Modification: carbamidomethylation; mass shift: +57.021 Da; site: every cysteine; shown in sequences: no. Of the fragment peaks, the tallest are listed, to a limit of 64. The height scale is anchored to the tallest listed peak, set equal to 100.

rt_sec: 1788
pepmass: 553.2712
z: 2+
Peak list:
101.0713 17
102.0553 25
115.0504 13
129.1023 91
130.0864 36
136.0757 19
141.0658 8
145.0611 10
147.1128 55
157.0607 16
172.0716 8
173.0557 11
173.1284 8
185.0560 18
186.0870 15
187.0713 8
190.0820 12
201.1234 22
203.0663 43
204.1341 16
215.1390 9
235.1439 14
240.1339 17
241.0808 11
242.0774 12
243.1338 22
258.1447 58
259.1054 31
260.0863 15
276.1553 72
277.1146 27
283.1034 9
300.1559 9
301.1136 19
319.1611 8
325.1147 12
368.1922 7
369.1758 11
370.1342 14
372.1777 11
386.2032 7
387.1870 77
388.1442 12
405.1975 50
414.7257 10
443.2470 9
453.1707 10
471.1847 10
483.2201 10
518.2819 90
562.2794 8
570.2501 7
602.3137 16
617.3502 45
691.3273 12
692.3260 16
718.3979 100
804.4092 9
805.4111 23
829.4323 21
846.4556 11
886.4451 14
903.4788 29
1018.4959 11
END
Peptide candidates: no reliable match
Precursor neutral mass: 1104.528 Da

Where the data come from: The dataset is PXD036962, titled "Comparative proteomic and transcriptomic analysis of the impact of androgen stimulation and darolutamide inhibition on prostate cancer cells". Material from Homo sapiens was analysed. Digestion: trypsin. Instrument = Q Exactive Plus; fragmentation = HCD.